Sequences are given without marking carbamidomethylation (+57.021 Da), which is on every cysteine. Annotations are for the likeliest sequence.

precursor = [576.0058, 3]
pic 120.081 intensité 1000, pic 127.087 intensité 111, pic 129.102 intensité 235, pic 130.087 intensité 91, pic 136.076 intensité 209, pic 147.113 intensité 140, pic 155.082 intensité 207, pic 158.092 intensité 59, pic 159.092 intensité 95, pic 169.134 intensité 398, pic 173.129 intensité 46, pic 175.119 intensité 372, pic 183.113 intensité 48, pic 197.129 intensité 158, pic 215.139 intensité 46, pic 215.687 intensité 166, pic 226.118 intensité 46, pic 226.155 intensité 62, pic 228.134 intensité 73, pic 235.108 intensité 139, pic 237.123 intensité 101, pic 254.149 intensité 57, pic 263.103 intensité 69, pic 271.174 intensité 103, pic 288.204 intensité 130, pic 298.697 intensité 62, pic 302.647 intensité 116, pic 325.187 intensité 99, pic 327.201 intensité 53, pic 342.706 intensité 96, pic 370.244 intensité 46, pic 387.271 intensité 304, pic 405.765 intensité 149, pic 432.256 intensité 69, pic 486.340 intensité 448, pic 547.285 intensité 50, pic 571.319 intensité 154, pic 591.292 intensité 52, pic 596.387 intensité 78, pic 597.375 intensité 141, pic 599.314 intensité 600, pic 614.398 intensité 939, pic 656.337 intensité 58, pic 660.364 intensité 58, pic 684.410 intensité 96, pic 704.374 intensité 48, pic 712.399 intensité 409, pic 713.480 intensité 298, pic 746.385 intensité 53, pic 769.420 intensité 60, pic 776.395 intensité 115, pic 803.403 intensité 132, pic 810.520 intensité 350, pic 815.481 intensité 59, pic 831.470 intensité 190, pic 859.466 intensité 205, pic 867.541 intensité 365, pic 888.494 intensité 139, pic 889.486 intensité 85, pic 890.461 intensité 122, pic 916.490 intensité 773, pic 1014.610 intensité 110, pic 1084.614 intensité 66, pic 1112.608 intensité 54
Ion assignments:
120.08	immonium F
127.09	internal GP-CO
155.08	internal GP
158.09	y1-NH3
169.13	internal PV-CO
175.12	y1
197.13	internal PV
228.13	internal VQ
254.15	internal GPV
271.17	y2-NH3
288.20	y2
325.19	internal PVQ
327.20	internal VQV
370.24	y3-NH3
387.27	y3
405.77	y7^2
486.34	y4
571.32	a5
597.38	y5-NH3
599.31	b5
614.40	y5
712.40	b6
810.52	y7
831.47	a7
859.47	b7
867.54	y8
888.49	a8
916.49	b8
1014.61	y9
1084.61	a10
1112.61	b10
Possible sequences: {"IAREEIFGPVQVVLR": 0.99}
Calculated mass: 1724.9937 Da | Precursor error: +1.1 ppm | Cleavages seen: 9 of 14 | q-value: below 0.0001 | Source protein: Aldehyde dehydrogenase mitochondrial (EmuJ_000389100, A0A068Y3K4) | Protein positions: 382-396 | Measured neutral mass: 1724.996 Da

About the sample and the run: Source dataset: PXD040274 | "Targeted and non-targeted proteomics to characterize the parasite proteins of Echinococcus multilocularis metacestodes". The origin of the sample is Echinococcus multilocularis. Peptides were produced with trypsin as the protease. Tandem mass spectra were obtained by HCD.